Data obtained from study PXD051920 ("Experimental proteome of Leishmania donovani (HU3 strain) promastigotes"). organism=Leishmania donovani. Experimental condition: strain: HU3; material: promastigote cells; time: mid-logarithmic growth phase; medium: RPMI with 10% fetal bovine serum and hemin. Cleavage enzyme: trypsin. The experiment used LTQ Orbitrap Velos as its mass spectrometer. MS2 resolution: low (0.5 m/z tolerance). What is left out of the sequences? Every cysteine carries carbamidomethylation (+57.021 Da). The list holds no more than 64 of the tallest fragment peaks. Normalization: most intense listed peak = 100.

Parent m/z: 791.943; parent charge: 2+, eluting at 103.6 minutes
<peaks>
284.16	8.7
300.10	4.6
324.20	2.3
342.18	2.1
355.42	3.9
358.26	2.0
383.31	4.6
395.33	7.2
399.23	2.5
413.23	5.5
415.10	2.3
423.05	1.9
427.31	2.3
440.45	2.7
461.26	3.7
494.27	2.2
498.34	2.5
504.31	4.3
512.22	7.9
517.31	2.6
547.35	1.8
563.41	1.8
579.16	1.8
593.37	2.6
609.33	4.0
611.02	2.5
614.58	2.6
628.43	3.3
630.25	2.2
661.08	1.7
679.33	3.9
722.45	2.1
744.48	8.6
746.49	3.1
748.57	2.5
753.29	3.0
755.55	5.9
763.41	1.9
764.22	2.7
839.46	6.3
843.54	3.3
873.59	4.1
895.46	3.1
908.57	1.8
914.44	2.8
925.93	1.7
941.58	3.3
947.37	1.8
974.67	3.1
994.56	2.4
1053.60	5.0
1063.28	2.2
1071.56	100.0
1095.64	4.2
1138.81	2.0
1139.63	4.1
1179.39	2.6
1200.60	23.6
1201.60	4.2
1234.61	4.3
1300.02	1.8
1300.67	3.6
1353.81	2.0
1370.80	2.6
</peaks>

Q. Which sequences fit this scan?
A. IVAVEPTESPVLSGGK
Confidence: confident
Also possible: nothing close

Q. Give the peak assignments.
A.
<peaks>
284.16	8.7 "b(3)"
300.10	4.6 "unknown"
324.20	2.3 "unknown"
342.18	2.1 "unknown"
355.42	3.9 "unknown"
358.26	2.0 "unknown"
383.31	4.6 "b(4)"
395.33	7.2 "unknown"
399.23	2.5 "unknown"
413.23	5.5 "unknown"
415.10	2.3 "unknown"
423.05	1.9 "unknown"
427.31	2.3 "unknown"
440.45	2.7 "unknown"
461.26	3.7 "y(5)"
494.27	2.2 "b(5)-H2O"
498.34	2.5 "unknown"
504.31	4.3 "unknown"
512.22	7.9 "b(5)"
517.31	2.6 "unknown"
547.35	1.8 "unknown"
563.41	1.8 "unknown"
579.16	1.8 "unknown"
593.37	2.6 "unknown"
609.33	4.0 "b(6)"
611.02	2.5 "unknown"
614.58	2.6 "unknown"
628.43	3.3 "unknown"
630.25	2.2 "unknown"
661.08	1.7 "unknown"
679.33	3.9 "unknown"
722.45	2.1 "unknown"
744.48	8.6 "y(8)"
746.49	3.1 "unknown"
748.57	2.5 "unknown"
753.29	3.0 "unknown"
755.55	5.9 "unknown"
763.41	1.9 "unknown"
764.22	2.7 "unknown"
839.46	6.3 "b(8)"
843.54	3.3 "unknown"
873.59	4.1 "y(9)"
895.46	3.1 "unknown"
908.57	1.8 "unknown"
914.44	2.8 "unknown"
925.93	1.7 "unknown"
941.58	3.3 "unknown"
947.37	1.8 "unknown"
974.67	3.1 "unknown"
994.56	2.4 "unknown"
1053.60	5.0 "y(11)-H2O"
1063.28	2.2 "unknown"
1071.56	100.0 "y(11)"
1095.64	4.2 "unknown"
1138.81	2.0 "unknown"
1139.63	4.1 "unknown"
1179.39	2.6 "unknown"
1200.60	23.6 "y(12)"
1201.60	4.2 "y(12) isotope"
1234.61	4.3 "unknown"
1300.02	1.8 "unknown"
1300.67	3.6 "unknown"
1353.81	2.0 "unknown"
1370.80	2.6 "y(14)"
</peaks>

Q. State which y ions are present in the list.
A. y5, y8, y9, y11, y12 and y14.

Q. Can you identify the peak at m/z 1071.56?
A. Assignment for m/z 1071.56: y(11), i.e. the last 11 residues (PTESPVLSGGK), charge 1+.

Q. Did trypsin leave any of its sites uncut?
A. None.